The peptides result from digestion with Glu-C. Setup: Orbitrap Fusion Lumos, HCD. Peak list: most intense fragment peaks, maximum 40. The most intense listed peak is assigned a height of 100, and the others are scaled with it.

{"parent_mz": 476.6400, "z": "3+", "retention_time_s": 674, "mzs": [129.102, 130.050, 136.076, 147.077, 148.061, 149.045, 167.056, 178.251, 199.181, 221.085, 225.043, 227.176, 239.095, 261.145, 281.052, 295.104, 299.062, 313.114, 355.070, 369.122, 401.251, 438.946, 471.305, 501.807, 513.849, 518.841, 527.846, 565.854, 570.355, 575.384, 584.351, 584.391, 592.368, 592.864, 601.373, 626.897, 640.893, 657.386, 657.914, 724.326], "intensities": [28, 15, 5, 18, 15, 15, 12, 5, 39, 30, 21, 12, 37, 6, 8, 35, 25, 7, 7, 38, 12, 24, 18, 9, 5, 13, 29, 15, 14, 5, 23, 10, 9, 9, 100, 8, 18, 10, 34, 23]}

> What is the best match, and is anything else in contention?
LLAKKRGSKGKLE, confident

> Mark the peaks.
148.061 = y1 | 261.145 = y2 | 501.807 = y9²⁺ | 565.854 = y10²⁺ | 601.373 = y11²⁺ | 401.251 = y11³⁺ | 657.914 = y12²⁺ | 438.946 = y12³⁺ | 227.176 = b2 | 584.391 = b11²⁺ | 130.050 = y1-H2O | 592.368 = y11-H2O²⁺ | 592.864 = y11-NH3²⁺ | 575.384 = b11-H2O²⁺ | 199.181 = a2